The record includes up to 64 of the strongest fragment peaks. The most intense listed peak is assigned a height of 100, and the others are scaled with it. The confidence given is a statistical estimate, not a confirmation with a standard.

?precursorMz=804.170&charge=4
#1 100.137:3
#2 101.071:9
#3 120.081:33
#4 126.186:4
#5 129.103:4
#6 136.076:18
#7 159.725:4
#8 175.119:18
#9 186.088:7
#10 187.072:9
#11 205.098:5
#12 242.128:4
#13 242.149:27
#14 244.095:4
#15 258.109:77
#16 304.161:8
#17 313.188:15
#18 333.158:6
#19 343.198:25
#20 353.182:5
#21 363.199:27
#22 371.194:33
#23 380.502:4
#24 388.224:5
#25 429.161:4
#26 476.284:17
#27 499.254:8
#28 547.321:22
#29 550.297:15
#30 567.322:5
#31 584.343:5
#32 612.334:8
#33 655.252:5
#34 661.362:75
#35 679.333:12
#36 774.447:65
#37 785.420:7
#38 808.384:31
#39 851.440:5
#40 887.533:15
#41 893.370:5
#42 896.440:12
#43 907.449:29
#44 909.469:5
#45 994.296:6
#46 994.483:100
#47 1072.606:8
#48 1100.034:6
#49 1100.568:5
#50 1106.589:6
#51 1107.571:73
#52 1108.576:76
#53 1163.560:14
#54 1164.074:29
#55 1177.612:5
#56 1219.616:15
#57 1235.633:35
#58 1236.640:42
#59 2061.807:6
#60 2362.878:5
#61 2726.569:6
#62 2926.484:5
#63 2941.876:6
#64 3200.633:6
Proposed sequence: SPEDPEKLPIAKPNN(deam)AYEFGQIINALSTR - low, 40% or SPEDPEKLPIAKPN(deam)NAYEFGQIINALSTR - very low, 35% or SPEDPEKLPIAKPNNAYEFGQIINALSTR isolated at M+1 - very low, 25%
Source protein: Sperm-associated antigen 1 (SPAG1, Q07617)
Position in protein: 791-819
Organism: Homo sapiens
Ion assignments for the leading candidate:
175.119 → y1
363.199 → y3
476.284 → y4
547.321 → y5
661.362 → y6
774.447 → y7
887.533 → y8
1072.606 → y10
429.161 → b4
655.252 → b6
896.440 → b8
1177.612 → b11
1100.034 → b20(2+)
1164.074 → b21(2+)
333.158 → internal-FGQ
101.071 → immonium Q
120.081 → immonium F
136.076 → immonium Y

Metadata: The biological source of the sample is Homo sapiens. Conditions of this sample: material: cell line. Peptides were produced with trypsin as the protease. The fragments were produced by HCD.